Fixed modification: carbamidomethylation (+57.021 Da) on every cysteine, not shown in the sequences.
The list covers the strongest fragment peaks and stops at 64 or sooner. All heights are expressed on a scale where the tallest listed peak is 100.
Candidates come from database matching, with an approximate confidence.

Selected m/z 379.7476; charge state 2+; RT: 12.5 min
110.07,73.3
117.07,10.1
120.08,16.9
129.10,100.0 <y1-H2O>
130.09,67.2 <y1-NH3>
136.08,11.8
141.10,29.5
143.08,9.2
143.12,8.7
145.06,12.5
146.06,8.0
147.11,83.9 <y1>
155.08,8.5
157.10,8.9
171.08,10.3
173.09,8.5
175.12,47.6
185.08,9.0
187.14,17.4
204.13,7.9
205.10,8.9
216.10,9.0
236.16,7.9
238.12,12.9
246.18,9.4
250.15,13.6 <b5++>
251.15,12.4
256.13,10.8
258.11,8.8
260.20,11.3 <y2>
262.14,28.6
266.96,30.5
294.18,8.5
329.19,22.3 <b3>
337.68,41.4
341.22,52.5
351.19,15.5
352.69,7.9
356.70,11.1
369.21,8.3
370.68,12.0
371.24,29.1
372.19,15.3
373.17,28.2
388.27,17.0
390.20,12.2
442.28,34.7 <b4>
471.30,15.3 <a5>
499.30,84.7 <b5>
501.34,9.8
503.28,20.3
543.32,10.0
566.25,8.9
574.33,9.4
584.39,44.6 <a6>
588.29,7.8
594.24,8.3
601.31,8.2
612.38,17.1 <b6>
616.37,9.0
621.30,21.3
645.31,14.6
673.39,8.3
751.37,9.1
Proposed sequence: RATLGLK (80%); else something else (20%)

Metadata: The sample is from Phaffia rhodozyma. Recorded for this sample: strain: CBS 6938; material: cells; time: 12 h culture; extract: K-ε-GG ubiquitin remnant peptide enrichment. The protease here was trypsin. These are HCD spectra acquired on Q Exactive HF-X.